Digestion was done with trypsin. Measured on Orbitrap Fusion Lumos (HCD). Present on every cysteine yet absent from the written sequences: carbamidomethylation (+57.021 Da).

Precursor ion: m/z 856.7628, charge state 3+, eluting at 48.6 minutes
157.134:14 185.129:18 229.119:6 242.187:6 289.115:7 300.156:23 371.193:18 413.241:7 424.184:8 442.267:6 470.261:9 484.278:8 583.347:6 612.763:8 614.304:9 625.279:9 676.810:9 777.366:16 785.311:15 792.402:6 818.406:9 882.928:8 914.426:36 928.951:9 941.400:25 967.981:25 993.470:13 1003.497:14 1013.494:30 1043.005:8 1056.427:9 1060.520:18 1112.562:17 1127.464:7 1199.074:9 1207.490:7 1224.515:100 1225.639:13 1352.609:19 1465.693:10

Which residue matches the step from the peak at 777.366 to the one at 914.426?
Measured gap 137.060 versus residue mass 137.059: a match to histidine (H).

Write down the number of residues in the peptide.
25 residues.

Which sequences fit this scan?
ALADLVESADSGDVLVVHYSGHGTR - 98%

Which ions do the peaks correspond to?
914.426 [y8], 1013.494 [y9], 300.156 [LAD internal], 371.193 [b4], 185.129 [b2], 1112.562 [y10], 777.366 [y7], 157.134 [a2], 1225.639 [y11], 993.470 [y19++], 928.951 [y18++], 614.304 [y6], 1043.005 [y20++], 484.278 [b5], 413.241 [LADL internal], 792.402 [y15++], 583.347 [b6]
Probably mixed in: SSGGYNAGLEGLLKPADGVCGCFNK/3 at m/z 857.74, with 289.115 [b4], 625.279 [y5], 785.311 [y6], 941.400 [y8], 1056.427 [y9], 1127.464 [y10], 1224.515 [y11], 1352.609 [y12], 1465.693 [y13]